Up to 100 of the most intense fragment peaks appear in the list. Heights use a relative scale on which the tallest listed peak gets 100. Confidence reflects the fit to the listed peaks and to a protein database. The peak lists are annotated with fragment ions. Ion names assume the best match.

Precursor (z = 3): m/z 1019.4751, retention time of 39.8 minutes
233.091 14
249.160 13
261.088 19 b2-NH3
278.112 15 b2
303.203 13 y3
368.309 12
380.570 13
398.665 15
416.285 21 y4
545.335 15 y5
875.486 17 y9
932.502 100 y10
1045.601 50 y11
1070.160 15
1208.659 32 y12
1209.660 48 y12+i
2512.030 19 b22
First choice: YNSDEYDIDRYGDEIYLGGSSVELGVK (90%)
Modified residues: none
Elemental formula: C134H198N32O50
Calculated monoisotopic mass: 3055.3935 Da
Intensity explained: 81%
Cleavages seen: 8 of 26
Source protein: Outer inflammatory protein (oipA, A0A387K3I7)
Position in protein: 245-271
Taxon: Helicobacter pylori
Stretches of unproven order: Y1-N2, S3-I15, G19-V22, G25-K27

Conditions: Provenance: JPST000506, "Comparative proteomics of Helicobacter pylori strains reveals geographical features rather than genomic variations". Conditions of this sample: organism: Helicobacter pylori. The proteins underwent trypsin digestion.